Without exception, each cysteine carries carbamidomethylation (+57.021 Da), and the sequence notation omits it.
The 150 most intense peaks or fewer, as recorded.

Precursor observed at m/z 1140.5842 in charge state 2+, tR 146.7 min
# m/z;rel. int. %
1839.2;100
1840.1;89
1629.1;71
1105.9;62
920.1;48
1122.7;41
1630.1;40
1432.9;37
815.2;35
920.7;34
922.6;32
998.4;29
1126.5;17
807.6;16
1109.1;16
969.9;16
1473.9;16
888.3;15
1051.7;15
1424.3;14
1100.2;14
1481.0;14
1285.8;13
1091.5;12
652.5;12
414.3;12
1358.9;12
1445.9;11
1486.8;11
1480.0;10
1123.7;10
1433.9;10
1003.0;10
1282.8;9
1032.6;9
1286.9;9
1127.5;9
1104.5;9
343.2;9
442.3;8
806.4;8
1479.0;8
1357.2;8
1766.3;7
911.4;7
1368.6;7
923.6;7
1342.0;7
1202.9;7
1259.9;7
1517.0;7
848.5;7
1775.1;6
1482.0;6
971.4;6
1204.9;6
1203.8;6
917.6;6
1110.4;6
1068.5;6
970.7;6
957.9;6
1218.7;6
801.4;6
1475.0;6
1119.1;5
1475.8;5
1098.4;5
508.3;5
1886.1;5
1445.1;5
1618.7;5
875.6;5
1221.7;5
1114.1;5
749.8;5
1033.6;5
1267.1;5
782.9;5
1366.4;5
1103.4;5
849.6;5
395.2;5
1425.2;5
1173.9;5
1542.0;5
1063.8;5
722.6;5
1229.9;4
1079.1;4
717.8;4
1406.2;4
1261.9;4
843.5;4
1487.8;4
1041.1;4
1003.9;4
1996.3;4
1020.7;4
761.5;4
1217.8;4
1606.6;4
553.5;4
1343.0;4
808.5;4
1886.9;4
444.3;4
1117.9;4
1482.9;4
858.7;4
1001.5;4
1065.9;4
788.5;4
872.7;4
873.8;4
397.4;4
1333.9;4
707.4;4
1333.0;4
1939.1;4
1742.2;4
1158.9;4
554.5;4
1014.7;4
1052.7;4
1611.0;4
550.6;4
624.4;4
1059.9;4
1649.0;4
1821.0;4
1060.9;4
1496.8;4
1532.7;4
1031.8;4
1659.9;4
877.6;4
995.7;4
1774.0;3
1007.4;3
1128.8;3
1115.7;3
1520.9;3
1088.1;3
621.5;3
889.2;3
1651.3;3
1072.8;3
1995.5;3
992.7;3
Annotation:
y5 621.5
y7 807.6
y8 922.6
y9 1051.7
y10 1122.7
y11 1285.8
y12 1432.9
y14 1629.1
y14++ 815.2
y16 1839.2
y16++ 920.1
y17++ 969.9
y18++ 998.4
y19++ 1091.5
b3 343.2
b4 442.3
b6 652.5
b9 995.7
b10 1158.9
b11 1229.9
b12 1358.9
b13 1473.9
b15 1659.9
b17 1886.1
y14-H2O 1611.0
y16-H2O 1821.0
a4 414.3
a13 1445.9
y7 iso1 808.5
y8 iso1 923.6
y9 iso1 1052.7
y10 iso1 1123.7
y11 iso1 1286.9
y12 iso1 1433.9
b13 iso1 1475.0
y14 iso1 1630.1
y16 iso1 1840.1
b17 iso1 1886.9
Proposed peptide: VWGVPLPVFYAEN[Deamidated]GEIIM[Oxidation]TK (99%)
Chemical formula: C108H162N22O30S | Calculated monoisotopic mass: 2279.1548 Da | Matched intensity: 51% | Backbone bonds with an ion: 13 of 19 | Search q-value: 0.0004 | Protein's organism: Staphylococcus aureus | Residues whose order the peaks leave open: P5-L6, P7-V8, G14-E15, M18-K20

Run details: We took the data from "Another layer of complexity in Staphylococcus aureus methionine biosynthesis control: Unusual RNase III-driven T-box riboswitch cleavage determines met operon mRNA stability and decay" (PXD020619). Source species: Staphylococcus aureus subsp. aureus str. Newman. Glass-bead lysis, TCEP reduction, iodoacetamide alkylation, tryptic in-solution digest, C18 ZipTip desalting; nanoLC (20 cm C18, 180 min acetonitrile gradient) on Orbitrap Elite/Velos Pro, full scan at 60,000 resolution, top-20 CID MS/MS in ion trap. Recorded for this sample: strain: Newman; material: cells; medium: chemically defined medium without methionine; treatment: methionine addition after methionine deprivation; dose: 10 mM methionine; time: 60 min after methionine addition; method: Orbitrap Elite, label-free. Protein digestion was performed with trypsin. Peptide fragmentation: CID. Fragment m/z values are accurate only to about 0.5.